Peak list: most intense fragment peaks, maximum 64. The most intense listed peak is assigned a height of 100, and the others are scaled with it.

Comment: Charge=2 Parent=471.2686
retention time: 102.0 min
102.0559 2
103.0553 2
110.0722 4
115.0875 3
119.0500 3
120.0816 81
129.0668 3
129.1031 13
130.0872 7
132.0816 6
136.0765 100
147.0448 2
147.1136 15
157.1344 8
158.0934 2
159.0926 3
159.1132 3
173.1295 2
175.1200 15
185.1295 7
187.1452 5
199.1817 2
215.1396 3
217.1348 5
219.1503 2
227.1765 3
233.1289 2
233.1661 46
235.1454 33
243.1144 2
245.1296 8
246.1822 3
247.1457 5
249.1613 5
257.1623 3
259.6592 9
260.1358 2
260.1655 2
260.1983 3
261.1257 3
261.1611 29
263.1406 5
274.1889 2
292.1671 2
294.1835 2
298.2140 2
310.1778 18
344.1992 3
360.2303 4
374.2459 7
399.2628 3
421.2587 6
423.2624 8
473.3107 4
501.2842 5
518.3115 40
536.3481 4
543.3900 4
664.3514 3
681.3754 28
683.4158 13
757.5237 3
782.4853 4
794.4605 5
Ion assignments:
imm Y	136.0765
imm F	120.0816
a2	233.1661
y4	518.3115
b2	261.1611
y5	681.3754
y1	175.1200
y4(2+)	259.6592
int PF	245.1296
y3	421.2587
int PF-28	217.1348
y6	794.4605
int FV	247.1457
y4-17	501.2842
int YP	261.1257
y5-17	664.3514
y2-17	257.1623
int PFV	344.1992
int FV-28	219.1503
int YP-28	233.1289
y1-17	158.0934
y2	274.1889
Rank 1: FLYPFVR, 0.99
Modifications: none; Elemental formula: C49H68N10O9; Theoretical neutral mass: 940.5171 Da; Cleavages seen: 6 of 6; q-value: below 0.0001; Protein: Ptr22p (PTR22, Q59ST2); Protein's organism: Candida albicans; Order taken from the database: none

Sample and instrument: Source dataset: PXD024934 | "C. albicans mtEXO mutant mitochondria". Origin (species): Candida albicans. Sample conditions: material: isolated mitochondria; extract: FASP trypsin digest. Enzymatic digestion was performed using trypsin. For these measurements the instrument was LTQ Orbitrap Elite and fragmentation was done by HCD.